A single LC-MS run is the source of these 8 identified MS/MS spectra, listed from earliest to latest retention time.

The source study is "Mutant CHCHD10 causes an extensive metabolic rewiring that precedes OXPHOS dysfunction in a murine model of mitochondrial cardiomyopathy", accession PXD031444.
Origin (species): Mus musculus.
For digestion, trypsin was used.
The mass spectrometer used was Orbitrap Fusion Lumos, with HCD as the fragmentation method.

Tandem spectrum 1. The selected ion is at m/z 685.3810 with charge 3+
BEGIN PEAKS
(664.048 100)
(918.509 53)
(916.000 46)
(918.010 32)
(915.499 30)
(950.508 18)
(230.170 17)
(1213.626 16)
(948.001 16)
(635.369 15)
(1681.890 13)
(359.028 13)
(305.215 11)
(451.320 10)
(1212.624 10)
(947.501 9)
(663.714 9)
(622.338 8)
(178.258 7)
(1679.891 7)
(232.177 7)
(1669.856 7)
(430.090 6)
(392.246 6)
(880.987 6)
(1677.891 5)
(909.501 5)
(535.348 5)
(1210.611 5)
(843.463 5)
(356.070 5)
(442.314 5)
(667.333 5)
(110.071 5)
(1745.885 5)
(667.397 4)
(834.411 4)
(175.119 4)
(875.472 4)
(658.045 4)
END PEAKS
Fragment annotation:
ion	m/z
parent-CH4SO^3	664.048
whole tag	305.215
y1	451.320
b3	622.338
b1	392.246
y4^2	535.348
y2^2	442.314
b5-CH4SO	834.411
ID: (tmtpro)-STEM(ox)ESGEK(tmtpro)K(tmtpro) - 90%
Monoisotopic mass: 2053.1183 Da
Cleavages seen: 5 of 9
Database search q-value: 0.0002
Species: Mus musculus
Order not shown by the fragments: T2-E3, M4-S6, G7-E8

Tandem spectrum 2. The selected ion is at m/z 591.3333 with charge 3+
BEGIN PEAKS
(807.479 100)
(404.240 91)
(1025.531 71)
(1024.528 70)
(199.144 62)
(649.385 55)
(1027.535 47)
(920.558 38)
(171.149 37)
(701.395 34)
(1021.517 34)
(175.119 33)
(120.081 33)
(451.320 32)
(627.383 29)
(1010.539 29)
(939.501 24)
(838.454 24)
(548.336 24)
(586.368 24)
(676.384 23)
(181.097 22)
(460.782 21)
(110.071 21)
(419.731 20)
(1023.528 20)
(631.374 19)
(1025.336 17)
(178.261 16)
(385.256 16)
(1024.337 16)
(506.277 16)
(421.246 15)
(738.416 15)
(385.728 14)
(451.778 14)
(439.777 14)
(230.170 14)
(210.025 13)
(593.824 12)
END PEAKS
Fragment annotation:
ion	m/z
b4	649.385
y6	701.395
y1	175.119
y9	1010.539
y8	939.501
y7	838.454
b3	548.336
y5	586.368
immonium H	110.071
y7^2	419.731
b4-H2O	631.374
b9^2	593.824
ID: (tmtpro)-TAATIATHDLQAVR - 90%
Monoisotopic mass: 1770.9913 Da
Cleavages seen: 8 of 13
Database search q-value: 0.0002
Species: Mus musculus
Order not shown by the fragments: T1-A3, L10-V13

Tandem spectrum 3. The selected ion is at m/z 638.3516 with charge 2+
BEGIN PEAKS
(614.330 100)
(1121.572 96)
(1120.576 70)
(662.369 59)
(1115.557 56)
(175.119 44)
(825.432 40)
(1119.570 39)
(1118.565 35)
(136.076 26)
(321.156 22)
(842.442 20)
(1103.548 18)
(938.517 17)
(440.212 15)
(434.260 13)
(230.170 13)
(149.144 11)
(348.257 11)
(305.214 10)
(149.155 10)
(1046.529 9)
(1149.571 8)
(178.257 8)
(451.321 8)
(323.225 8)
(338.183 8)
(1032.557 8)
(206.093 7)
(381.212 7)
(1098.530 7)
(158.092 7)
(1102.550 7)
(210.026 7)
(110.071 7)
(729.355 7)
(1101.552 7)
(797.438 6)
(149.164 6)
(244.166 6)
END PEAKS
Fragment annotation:
ion	m/z
y4	614.330
b3	662.369
y1	175.119
b4	825.432
immonium Y	136.076
y2-NH3	321.156
y6	842.442
b5	938.517
b1	434.260
whole tag	305.214
y2	338.183
y1-NH3	158.092
y5	729.355
a4	797.438
ID: (tmtpro)-EIDYIYR - 99%
Monoisotopic mass: 1274.6831 Da
Cleavages seen: 6 of 6
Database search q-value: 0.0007
Species: Mus musculus
Order not shown by the fragments: none

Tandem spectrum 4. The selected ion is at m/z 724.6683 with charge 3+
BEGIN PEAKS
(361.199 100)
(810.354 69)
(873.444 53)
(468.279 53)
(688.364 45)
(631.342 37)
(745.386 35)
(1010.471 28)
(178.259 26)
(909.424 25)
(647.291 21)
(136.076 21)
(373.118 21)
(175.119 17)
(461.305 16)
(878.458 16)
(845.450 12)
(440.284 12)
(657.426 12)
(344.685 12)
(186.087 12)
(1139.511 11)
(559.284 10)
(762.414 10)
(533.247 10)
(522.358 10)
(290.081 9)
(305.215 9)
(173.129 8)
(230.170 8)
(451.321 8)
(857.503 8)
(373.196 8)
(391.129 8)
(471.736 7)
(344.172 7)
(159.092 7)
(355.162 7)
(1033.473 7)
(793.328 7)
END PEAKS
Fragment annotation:
ion	m/z
y2	361.199
y6	810.354
b5	873.444
b1	468.279
b3	688.364
b2	631.342
b4	745.386
y8	1010.471
y7	909.424
y5	647.291
immonium Y	136.076
int. C(cam)ET-H2O	373.118
y1	175.119
a5	845.450
a1	440.284
int. GQ	186.087
y9	1139.511
y4	533.247
int. C(cam)E	290.081
whole tag	305.215
int. C(cam)ET	391.129
y2-NH3	344.172
immonium W	159.092
b6	1033.473
y6-NH3	793.328
ID: (tmtpro)-YYGGQC(cam)ETVYNGDWR - 99%
Monoisotopic mass: 2170.9703 Da
Cleavages seen: 13 of 14
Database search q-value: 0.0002
Species: Mus musculus
Order not shown by the fragments: G12-D13

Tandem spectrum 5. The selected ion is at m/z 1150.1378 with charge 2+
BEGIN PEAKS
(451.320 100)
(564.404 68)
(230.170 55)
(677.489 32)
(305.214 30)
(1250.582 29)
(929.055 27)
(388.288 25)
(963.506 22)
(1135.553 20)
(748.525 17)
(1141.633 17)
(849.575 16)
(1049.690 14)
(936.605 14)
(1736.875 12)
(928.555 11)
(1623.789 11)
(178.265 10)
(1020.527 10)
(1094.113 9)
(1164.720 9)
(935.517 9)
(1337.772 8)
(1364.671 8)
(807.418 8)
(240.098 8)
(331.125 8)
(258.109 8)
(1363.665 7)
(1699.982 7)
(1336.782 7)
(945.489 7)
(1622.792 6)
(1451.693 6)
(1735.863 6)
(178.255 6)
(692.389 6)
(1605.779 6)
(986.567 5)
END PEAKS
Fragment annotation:
ion	m/z
y1	451.320
y2	564.404
y3	677.489
whole tag	305.214
b10	1250.582
b7	963.506
b9	1135.553
y4	748.525
parent-NH3^2	1141.633
y5	849.575
y7	1049.690
y6	936.605
b15 iso1	1736.875
y12^2	928.555
b14 iso1	1623.789
b8	1020.527
y8	1164.720
a7	935.517
b11 iso1	1364.671
b3-H2O	240.098
int. SGAD	331.125
b3	258.109
b11	1363.665
b7-H2O	945.489
b14	1622.792
b15	1735.863
int. DSK(tmtpro)G	692.389
ID: (ac)-ASGADSK(tmtpro)GDDLSTAILK(tmtpro) - 99%
Monoisotopic mass: 2298.2564 Da
Cleavages seen: 12 of 16
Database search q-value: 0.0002
Species: Mus musculus
Order not shown by the fragments: A1-G3, A4-D5, S6-K7

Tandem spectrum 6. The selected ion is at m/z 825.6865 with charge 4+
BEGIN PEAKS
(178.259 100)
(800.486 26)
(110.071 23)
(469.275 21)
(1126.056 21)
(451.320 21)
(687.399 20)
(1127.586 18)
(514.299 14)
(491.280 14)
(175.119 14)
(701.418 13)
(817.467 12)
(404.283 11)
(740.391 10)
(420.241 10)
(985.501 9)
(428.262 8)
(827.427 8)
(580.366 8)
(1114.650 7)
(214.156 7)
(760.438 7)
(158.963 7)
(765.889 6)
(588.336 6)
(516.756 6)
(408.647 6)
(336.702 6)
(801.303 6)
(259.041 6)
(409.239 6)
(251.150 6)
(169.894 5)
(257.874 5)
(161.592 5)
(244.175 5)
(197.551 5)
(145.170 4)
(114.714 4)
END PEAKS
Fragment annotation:
ion	m/z
b5	800.486
immonium H	110.071
b6^2	469.275
b4	687.399
y4	514.299
b2	491.280
y1	175.119
y6	740.391
b1	420.241
y7	827.427
b3	588.336
ID: (tmtpro)-DAPVLHIC(cam)ESK(tmtpro)AEDWLSPEPLER - 90%
Monoisotopic mass: 3298.7153 Da
Cleavages seen: 10 of 22
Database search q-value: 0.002
Species: Mus musculus
Order not shown by the fragments: I7-L16, P18-E19, P20-E22

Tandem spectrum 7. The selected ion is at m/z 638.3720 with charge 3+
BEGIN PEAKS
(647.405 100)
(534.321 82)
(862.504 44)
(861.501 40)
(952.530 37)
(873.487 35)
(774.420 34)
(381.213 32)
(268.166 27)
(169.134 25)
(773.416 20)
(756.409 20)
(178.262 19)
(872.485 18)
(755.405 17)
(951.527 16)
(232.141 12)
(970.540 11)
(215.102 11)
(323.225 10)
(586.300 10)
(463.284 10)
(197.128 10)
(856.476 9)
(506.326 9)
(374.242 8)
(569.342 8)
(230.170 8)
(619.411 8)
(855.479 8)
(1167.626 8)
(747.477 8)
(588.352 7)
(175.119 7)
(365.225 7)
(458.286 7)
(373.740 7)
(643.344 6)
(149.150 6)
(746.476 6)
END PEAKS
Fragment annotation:
ion	m/z
y5	952.530
b2	463.284
y8	1167.626
y1	175.119
b5	746.476
ID: (tmtpro)-ASIVAASGK(tmtpro)EESR - 85%
Monoisotopic mass: 1912.0875 Da
Cleavages seen: 4 of 12
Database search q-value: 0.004
Species: Mus musculus
Order not shown by the fragments: A1-S2, I3-A5, A6-G8, K9-S12

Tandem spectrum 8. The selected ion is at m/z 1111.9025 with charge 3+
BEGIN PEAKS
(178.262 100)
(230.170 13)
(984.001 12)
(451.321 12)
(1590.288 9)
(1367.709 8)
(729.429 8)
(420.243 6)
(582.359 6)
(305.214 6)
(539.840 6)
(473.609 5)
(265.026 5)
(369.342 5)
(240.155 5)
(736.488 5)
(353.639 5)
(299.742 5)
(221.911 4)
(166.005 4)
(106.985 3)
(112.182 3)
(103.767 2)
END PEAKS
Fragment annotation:
ion	m/z
y13^2	984.001
y1	451.321
b7	1367.709
y3	729.429
b1	420.243
y2	582.359
whole tag	305.214
ID: (tmtpro)-DGDK(tmtpro)NNDGRIDYDEFLEFMK(tmtpro) - 90%
Monoisotopic mass: 3332.6805 Da
Cleavages seen: 5 of 19
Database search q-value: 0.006
Species: Mus musculus
Order not shown by the fragments: G2-D7, G8-E17